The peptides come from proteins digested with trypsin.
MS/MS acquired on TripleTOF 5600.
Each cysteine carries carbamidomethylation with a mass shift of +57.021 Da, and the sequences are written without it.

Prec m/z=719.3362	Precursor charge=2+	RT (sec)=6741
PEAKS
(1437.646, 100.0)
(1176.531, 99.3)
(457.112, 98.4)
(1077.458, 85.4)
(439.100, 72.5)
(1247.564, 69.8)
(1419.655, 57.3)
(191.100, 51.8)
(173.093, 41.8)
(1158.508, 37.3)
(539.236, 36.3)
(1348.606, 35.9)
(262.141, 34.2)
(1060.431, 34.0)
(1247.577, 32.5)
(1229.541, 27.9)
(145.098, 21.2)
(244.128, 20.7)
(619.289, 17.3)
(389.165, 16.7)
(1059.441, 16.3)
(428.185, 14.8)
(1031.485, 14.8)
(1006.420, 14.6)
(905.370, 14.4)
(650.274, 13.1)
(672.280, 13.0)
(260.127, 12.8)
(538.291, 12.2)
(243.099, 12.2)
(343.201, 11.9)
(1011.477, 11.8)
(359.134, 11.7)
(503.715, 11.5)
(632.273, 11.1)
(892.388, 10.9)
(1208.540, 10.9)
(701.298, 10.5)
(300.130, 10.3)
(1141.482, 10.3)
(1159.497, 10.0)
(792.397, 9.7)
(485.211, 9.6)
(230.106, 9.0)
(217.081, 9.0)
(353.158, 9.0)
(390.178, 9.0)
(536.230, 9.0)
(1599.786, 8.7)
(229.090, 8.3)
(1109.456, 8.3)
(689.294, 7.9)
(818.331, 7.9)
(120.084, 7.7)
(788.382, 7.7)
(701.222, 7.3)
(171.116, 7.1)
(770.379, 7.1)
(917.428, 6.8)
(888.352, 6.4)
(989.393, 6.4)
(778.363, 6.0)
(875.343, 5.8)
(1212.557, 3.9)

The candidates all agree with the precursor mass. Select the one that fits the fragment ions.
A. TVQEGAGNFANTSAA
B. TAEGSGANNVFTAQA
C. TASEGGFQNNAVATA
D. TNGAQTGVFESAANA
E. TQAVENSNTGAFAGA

Choice C, TASEGGFQNNAVATA. Matching the b and y ions to the spectrum gives 1 for A, 2 for B, 13 for C, 1 for D and 2 for E.

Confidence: very strong
Fragment assignments:
  145.098 a2
  173.093 b2
  191.100 y2
  217.081 int. SE
  244.128 y3-H2O
  260.127 b3
  262.141 y3
  300.130 int. NNA
  343.201 y4-H2O
  389.165 b4
  390.178 int. FQN
  428.185 b5-H2O
  632.273 b7-H2O
  650.274 b7
  770.379 y8-H2O
  788.382 y8
  875.343 b9-NH3
  892.388 b9
  989.393 b10-NH3
  1006.420 b10
  1031.485 y11-H2O
  1059.441 b11-H2O
  1060.431 b11-NH3
  1077.458 b11
  1158.508 b12-H2O
  1159.497 b12-NH3
  1176.531 b12
  1229.541 b13-H2O
  1247.564 b13
  1348.606 b14